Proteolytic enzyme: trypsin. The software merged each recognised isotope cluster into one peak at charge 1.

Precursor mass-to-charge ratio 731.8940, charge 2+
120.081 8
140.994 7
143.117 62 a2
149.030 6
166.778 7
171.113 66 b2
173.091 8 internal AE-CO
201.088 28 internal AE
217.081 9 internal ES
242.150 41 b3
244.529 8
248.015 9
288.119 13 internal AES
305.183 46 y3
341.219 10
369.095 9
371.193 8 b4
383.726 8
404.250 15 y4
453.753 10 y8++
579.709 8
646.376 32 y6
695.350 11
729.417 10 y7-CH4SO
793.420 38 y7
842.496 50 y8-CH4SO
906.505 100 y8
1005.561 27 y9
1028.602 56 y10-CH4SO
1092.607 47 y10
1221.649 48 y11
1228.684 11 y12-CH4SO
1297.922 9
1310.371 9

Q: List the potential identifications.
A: GLAESVIM[Oxidation]ELVGTK (confident)

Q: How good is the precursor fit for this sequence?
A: Referenced to the computed m/z of 731.8947, the error is -1.0 ppm.

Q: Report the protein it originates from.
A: 3-dehydrosphinganine reductase (LOC113498341, A0A7E5W0S2, Trichoplusia ni), residues 198 to 211.

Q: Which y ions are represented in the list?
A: y3, y4, y6, y7, y8, y9, y10 and y11.